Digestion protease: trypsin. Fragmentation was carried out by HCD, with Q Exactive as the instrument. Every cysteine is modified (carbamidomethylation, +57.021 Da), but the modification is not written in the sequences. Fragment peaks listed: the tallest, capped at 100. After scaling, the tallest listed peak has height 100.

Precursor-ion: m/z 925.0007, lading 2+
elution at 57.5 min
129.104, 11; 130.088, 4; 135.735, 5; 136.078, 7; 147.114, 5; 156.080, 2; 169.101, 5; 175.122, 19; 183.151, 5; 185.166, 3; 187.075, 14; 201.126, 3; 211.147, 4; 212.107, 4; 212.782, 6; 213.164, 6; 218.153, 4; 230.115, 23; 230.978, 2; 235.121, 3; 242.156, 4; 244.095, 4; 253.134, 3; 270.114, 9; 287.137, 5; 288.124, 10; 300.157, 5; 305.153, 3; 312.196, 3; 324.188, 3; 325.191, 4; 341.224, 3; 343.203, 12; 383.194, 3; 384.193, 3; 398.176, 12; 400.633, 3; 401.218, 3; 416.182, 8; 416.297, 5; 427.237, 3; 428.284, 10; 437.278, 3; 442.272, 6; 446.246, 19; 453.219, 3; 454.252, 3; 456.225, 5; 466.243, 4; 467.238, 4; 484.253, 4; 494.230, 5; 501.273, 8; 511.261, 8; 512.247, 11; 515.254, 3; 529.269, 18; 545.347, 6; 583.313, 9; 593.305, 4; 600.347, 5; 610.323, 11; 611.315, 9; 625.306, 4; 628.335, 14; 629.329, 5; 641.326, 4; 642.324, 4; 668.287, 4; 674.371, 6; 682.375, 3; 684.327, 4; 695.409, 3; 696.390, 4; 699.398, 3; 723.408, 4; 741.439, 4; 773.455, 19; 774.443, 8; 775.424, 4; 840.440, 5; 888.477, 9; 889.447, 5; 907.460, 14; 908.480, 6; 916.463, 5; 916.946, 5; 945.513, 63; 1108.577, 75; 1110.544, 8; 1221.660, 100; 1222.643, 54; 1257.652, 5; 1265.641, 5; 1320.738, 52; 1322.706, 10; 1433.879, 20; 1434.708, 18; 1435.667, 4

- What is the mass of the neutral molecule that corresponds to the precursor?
  1847.987 Da = 2 × (m/z − 1.00728).

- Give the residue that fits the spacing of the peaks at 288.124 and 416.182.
  A residue mass of 128.059, that of glutamine (Q), matches the observed gap of 128.058.

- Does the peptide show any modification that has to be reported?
  No, there is none to report.

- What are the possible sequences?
    GETQLVLYGDVEELKR: high, 99%

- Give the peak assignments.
  1221.660  y10
1108.577  y9
945.513  y8
1320.738  y11
230.115  internal-TQ
773.455  y6
175.122  y1
529.269  b5
187.075  b2
628.335  b6
398.176  b4-H2O
343.203  internal-TQL
512.247  b5-NH3
610.323  b6-H2O
288.124  b3
270.114  b3-H2O
888.477  y7
611.315  y10²⁺
511.261  b5-H2O
416.182  b4
501.273  a5
136.078  Imm-Y
674.371  y5
213.164  internal-LV
442.272  internal-TQLV
545.347  y4
916.463  p-NH3²⁺
416.297  y3
723.408  b7-H2O
212.107  internal-TQ-H2O
325.191  internal-TQL-H2O
341.224  internal-QLV
185.166  internal-LV-CO

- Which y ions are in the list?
  y1, y3, y4, y5, y6, y7, y8, y9, y10 and y11.

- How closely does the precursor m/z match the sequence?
  Theoretical m/z = 924.9887, thus error = +12.9 ppm.